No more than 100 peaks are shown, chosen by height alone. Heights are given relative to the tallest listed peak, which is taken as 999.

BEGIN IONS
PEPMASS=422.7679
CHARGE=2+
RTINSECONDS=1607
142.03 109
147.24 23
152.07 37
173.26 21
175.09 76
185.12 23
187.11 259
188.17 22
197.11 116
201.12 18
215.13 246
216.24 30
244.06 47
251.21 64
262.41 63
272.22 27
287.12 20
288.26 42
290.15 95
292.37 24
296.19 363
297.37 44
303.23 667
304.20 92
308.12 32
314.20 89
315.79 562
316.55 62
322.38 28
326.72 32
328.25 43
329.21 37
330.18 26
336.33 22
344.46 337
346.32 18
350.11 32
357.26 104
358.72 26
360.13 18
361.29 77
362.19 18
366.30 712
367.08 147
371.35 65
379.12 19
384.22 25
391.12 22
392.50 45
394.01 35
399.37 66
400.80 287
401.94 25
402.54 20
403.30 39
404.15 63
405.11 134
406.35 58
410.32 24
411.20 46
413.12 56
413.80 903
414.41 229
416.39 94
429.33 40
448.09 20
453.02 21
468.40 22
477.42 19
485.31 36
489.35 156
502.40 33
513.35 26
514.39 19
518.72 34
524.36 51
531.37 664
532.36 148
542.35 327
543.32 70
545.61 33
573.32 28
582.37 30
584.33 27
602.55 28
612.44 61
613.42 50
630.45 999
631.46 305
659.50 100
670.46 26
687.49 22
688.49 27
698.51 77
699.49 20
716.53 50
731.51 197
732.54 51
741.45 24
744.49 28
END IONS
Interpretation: ITVIDRK (85%)
Monoisotopic mass: 843.5178 Da
Mass error: +4.1 ppm
Stretches of unproven order: I4-D5
Annotated peaks: [(147.24, "y1"), (303.23, "y2"), (531.37, "y4"), (630.45, "y5"), (315.79, "y5^2"), (731.51, "y6"), (366.30, "y6^2"), (215.13, "b2"), (314.20, "b3"), (542.35, "b5"), (698.51, "b6"), (513.35, "y4-H2O"), (612.44, "y5-H2O"), (357.26, "y6-H2O^2"), (197.11, "b2-H2O"), (296.19, "b3-H2O"), (524.36, "b5-H2O"), (187.11, "a2"), (413.80, "precursor-H2O^2"), (532.36, "y4+i"), (543.32, "b5+i"), (631.46, "y5+i"), (699.49, "b6+i"), (732.54, "y6+i")]

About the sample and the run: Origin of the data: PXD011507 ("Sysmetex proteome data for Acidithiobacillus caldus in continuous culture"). Sample from Acidithiobacillus caldus. The digesting enzyme was trypsin. Which instrument and fragmentation? LTQ Orbitrap Elite and CID. MS2 resolution: low (0.5 m/z tolerance).